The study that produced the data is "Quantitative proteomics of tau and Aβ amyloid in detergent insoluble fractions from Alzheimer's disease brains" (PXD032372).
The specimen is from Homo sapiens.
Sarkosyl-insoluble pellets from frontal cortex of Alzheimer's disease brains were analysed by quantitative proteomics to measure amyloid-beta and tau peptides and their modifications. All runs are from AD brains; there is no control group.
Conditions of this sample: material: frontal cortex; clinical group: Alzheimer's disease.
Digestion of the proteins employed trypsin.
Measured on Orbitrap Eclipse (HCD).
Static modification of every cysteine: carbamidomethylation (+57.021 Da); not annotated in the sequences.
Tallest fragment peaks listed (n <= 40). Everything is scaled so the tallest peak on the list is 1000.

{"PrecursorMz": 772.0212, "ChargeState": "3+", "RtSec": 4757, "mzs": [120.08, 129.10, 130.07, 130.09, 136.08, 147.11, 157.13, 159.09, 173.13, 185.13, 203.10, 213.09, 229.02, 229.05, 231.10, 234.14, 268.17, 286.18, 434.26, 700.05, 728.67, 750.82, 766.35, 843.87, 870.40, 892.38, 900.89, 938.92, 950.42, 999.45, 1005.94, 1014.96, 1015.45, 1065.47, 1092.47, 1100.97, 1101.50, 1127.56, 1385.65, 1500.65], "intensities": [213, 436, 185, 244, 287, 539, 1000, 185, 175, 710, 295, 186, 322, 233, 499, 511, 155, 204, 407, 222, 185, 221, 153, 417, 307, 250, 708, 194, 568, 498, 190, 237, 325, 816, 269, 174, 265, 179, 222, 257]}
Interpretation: LATEVNWDEEKECFESLSK
Confidence: secure
Mods: only the fixed ones | Theoretical neutral mass: 2313.0471 Da | Bonds covered: 11 of 18 | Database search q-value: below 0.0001 | Source protein: DNA mismatch repair protein Mlh1 (MLH1, P40692) | Location: 660-678 | Taxon: Homo sapiens
Interpreted peaks: 120.08 = F immonium, 129.10 = y1-H2O, 130.09 = y1-NH3, 147.11 = y1, 157.13 = a2, 159.09 = W immonium, 185.13 = b2, 203.10 = internal TE-CO, 213.09 = internal TE-H2O, 231.10 = internal TE, 234.14 = y2, 268.17 = b3-H2O, 286.18 = b3, 434.26 = y4, 750.82 = y12++, 766.35 = p-NH3+++, 843.87 = y13++, 870.40 = y7, 892.38 = y14-NH3++, 900.89 = y14++, 950.42 = y15++, 999.45 = y8, 1005.94 = y16-H2O++, 1014.96 = y16++, 1065.47 = y17++, 1092.47 = y18-NH3++, 1500.65 = y12